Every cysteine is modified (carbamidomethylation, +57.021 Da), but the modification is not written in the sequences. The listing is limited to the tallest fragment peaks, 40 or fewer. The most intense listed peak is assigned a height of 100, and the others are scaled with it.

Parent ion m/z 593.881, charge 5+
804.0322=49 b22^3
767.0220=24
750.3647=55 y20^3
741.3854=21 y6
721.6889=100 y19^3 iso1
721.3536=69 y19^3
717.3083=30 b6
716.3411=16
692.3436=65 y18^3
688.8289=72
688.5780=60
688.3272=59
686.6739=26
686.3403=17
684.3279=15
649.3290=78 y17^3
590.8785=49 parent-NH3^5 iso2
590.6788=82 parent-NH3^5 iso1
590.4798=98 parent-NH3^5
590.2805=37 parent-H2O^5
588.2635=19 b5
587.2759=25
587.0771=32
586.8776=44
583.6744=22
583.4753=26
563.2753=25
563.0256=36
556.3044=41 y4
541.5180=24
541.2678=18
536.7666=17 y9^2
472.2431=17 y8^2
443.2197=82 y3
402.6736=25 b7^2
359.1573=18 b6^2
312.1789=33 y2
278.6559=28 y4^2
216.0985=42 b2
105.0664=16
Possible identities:
* SQKDEESSEGTHHAKEIETTGQIMHR: fairly confident
Elemental formula: C120H193N39O47S; Cleavages seen: 12 of 25; Source protein: Nipped-B-like protein (NIPBL, Q6KC79); Protein positions: 1694-1719; Species: Homo sapiens; Precursor neutral mass: 2964.369 Da

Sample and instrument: Species of origin: Homo sapiens. Conditions of this sample: clinical group: histologically normal; time: fetal; material: ovary; extract: basic reversed-phase peptide fractionation; method: basic reversed-phase fractionation, LTQ Orbitrap Velos; fraction: 21. Protease: trypsin. For these spectra the fragmentation method was HCD.